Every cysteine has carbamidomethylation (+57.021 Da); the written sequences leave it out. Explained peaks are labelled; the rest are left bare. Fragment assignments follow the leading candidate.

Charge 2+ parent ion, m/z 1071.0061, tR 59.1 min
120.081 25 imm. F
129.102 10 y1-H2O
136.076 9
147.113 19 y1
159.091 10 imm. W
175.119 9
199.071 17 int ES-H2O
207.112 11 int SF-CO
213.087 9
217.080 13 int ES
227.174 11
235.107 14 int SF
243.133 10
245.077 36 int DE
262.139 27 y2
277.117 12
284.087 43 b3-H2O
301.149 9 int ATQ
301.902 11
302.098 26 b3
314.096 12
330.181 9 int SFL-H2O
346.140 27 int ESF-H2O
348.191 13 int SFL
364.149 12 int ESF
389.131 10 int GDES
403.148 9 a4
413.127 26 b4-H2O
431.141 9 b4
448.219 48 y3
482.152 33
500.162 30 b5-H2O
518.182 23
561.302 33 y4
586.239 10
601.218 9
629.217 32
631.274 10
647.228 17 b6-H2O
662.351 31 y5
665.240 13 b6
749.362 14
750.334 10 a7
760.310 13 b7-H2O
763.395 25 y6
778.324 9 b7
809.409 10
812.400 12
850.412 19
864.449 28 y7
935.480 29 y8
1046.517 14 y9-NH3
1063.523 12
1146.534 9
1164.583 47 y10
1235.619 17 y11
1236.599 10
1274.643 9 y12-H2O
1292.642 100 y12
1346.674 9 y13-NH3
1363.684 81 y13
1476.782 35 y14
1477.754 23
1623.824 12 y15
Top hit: EGDESFLAGATQATTTLWDK
How sure: confident
Mods: none
Elemental formula: C93H141N23O35
Calculated mass: 2139.9960 Da
Error: +0.7 ppm
Explained intensity: 76%
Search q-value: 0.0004
Observed mass: 2139.998 Da
Specificity: one end was not made by the enzyme
Residues whose order the peaks leave open: E1-D3, T11-Q12

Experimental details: Proteins were digested with trypsin. Instrument and fragmentation method: Q Exactive, HCD.